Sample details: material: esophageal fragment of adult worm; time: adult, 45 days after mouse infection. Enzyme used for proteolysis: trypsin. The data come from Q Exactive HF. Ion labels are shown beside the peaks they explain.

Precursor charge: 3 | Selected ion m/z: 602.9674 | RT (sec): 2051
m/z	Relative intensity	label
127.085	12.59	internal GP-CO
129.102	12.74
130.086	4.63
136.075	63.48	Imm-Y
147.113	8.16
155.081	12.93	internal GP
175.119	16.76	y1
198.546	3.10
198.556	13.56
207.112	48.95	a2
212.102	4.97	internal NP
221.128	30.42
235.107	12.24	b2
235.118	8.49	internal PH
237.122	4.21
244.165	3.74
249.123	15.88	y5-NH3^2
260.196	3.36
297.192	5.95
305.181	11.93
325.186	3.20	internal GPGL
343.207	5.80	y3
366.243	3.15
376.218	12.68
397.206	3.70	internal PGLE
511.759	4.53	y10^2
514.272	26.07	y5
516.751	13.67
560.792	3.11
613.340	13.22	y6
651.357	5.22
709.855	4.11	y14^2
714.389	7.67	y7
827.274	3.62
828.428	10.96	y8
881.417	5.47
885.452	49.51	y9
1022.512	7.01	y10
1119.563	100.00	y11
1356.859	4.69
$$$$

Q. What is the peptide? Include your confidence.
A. AYGPGLEPHGNTVGNPAR (confidence 0.99)

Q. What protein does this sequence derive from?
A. Filamin (A0A3Q0KB95), residues 276 to 293.

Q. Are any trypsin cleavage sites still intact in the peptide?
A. None were missed.